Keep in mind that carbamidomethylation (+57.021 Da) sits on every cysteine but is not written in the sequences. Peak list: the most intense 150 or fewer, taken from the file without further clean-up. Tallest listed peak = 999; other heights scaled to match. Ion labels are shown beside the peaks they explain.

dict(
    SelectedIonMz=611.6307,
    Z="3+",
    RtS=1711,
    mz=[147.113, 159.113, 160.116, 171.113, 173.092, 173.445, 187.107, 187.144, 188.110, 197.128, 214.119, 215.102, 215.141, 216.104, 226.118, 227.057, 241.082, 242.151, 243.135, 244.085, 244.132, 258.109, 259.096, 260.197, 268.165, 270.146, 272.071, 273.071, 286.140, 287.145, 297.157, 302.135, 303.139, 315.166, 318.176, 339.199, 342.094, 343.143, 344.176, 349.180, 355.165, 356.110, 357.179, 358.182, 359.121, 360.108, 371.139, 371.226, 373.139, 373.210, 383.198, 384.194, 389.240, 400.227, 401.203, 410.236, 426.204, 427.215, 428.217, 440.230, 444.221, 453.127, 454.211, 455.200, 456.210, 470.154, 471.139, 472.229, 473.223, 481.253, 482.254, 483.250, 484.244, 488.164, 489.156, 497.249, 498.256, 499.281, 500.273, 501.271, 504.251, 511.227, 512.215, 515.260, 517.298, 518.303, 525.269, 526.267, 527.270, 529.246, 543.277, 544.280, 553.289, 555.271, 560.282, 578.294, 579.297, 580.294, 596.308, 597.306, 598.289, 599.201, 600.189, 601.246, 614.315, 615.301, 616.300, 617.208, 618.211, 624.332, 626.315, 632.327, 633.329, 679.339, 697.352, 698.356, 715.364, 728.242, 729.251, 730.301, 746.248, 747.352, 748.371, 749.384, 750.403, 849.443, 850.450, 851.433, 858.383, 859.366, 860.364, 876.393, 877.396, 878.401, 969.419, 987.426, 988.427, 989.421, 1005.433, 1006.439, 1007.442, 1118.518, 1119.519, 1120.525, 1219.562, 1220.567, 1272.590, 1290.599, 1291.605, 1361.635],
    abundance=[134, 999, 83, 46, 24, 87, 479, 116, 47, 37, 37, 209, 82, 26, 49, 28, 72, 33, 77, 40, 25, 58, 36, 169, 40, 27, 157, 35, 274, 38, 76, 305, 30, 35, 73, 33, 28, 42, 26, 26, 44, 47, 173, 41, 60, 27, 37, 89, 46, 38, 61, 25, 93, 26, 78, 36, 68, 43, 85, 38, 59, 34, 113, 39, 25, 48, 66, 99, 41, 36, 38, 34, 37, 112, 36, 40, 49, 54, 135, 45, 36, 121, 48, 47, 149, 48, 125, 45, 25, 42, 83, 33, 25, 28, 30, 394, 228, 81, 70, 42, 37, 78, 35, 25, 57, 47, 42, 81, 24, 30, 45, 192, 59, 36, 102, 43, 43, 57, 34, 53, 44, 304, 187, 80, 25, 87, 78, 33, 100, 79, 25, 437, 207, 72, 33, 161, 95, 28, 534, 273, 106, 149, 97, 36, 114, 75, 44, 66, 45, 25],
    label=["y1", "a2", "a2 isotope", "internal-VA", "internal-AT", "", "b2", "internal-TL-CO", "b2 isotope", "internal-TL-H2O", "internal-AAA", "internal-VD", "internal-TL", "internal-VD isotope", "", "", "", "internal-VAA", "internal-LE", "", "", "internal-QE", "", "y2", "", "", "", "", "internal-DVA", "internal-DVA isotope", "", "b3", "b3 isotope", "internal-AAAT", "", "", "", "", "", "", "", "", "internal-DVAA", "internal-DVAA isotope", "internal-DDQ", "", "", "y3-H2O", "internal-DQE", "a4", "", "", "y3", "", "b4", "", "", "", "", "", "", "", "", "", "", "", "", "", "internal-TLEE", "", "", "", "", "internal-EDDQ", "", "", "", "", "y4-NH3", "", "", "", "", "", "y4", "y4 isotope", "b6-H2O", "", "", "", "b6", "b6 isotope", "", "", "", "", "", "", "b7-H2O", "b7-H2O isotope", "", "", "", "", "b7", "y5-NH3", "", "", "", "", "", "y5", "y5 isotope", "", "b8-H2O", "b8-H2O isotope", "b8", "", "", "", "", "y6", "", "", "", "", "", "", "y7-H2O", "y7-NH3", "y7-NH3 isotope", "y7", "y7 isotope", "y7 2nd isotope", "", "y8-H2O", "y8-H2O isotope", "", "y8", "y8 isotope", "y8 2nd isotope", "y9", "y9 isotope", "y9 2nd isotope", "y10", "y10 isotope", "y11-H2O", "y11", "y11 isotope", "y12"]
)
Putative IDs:
1) SVDVAAATLEEDDQELK (confidence 0.99)
Mods: none; Formula: C76H125N19O33; Calculated mass: 1831.8687 Da; Error: +0.8 ppm; Backbone bonds with an ion: 15 of 16; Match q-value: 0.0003; Protein match: Electron transfer flavoprotein FAD-binding domain protein (etfA, D5RDU7); Organism: Fusobacterium nucleatum; Observed mass: 1831.870 Da; Order not fixed by the main ion series: S1-V2

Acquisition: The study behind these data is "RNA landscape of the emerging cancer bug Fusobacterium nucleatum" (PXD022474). Sample organism: Fusobacterium nucleatum subsp. nucleatum ATCC 23726. The sample: strain: ATCC 23726. Proteolysis: trypsin. The mass spectrometer used was Orbitrap Fusion, with HCD as the fragmentation method.